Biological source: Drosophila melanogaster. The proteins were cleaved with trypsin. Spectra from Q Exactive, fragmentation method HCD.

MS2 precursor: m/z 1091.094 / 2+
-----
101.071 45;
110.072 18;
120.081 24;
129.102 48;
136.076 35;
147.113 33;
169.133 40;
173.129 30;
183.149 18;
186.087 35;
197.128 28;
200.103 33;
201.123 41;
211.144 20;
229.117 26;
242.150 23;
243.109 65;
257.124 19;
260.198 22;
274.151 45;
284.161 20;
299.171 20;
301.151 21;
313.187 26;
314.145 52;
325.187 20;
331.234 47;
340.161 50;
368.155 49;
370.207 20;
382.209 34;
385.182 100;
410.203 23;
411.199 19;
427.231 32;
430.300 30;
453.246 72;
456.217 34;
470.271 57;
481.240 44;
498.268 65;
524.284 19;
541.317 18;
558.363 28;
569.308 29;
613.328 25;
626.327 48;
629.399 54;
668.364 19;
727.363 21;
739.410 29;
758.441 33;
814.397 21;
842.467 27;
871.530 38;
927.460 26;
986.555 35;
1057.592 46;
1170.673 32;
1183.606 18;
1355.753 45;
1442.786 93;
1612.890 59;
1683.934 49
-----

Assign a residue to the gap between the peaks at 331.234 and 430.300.
The spacing of 99.066 matches valine (V), whose residue mass is 99.068.

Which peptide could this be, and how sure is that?
AAGGQIAGISGQLADLEAQVALK, 99%

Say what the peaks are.
101.071	Q immonium
129.102	y1-H2O+
147.113	y1+
173.129	internal IS-CO
186.087	internal GQ
200.103	b3+
201.123	internal IS
229.117	internal DL
242.150	internal QI
243.109	internal GGQ
257.124	b4+
260.198	y2+
299.171	internal GQI
313.187	internal QIA
314.145	internal AGGQ
331.234	y3+
368.155	b5-NH3+
370.207	internal GQIA
385.182	b5+
430.300	y4+
470.271	a6+
481.240	b6-NH3+
498.268	b6+
558.363	y5+
569.308	b7+
626.327	b8+
629.399	y6+
739.410	b9+
758.441	y7+
842.467	y17++
871.530	y8+
986.555	y9+
1057.592	y10+
1170.673	y11+
1355.753	y13+
1442.786	y14+
1612.890	y16+
1683.934	y17+

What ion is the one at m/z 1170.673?
The ion y11+ gives the peak at m/z 1170.673; it corresponds to the last 11 residues (LADLEAQVALK), charge 1+.

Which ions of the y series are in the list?
y1, y2, y3, y4, y5, y6, y7, y8, y9, y10, y11, y13, y14, y16 and y17.

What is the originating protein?
NADH-ubiquinone oxidoreductase 75 kDa subunit, mitochondrial (ND-75, Q94511), residues 346 to 368 (other genes whose proteins hold it: 1).

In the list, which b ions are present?
b3, b4, b5, b6, b7, b8 and b9.